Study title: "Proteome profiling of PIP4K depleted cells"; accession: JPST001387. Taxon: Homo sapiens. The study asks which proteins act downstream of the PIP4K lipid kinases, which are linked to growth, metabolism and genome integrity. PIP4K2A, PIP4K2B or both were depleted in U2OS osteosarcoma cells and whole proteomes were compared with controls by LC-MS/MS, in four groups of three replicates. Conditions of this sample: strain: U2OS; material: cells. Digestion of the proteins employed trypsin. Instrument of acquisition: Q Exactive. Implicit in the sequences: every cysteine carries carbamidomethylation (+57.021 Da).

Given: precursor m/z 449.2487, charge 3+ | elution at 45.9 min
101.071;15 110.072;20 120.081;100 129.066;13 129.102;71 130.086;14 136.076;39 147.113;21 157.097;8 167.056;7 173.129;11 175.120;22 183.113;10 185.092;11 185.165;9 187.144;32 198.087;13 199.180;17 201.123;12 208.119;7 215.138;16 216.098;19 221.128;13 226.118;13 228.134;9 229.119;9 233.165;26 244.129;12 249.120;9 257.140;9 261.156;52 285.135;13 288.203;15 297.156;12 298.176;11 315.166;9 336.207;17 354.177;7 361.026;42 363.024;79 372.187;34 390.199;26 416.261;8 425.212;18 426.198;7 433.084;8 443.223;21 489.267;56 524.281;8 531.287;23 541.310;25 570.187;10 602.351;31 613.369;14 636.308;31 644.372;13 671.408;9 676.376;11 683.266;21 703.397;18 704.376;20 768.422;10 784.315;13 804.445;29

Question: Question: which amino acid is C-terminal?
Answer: K, that is, lysine.

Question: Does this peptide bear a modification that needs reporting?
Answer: None to report.

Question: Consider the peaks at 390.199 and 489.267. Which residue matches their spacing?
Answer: Taking the difference yields 99.068, in agreement with valine (V), residue mass 99.068.

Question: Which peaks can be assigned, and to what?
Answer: 147.11 (y_1 +K), 261.16 (y_2 +N), 390.20 (y_3 +E), 489.27 (y_4 +V), 602.35 (y_5 +L), 703.40 (y_6 +T), 804.45 (y_7 +T), 129.07 (b_2 +AG), 228.13 (b_3 +V), 443.22 (b_5 +NT), 129.10 (y_1-H2O), 130.09 (y_1-NH3), 244.13 (y_2-NH3), 372.19 (y_3-H2O), 425.21 (b_5-H2O), 426.20 (b_5-NH3), 524.28 (b_6-H2O), 101.07 (a_2), 297.16 (VNT-H2O internal), 315.17 (VNT internal)

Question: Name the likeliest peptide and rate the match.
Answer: AGVNTVTTLVENK (prob. 99%)
Likely interfering peptide: RLEAAYLDLQR, charge 3, m/z 449.92; its peaks: 175.12 (y_1), 416.26 (y_3), 531.29 (y_4), 541.31 (b_5), 644.37 (y_5), 704.38 (b_6)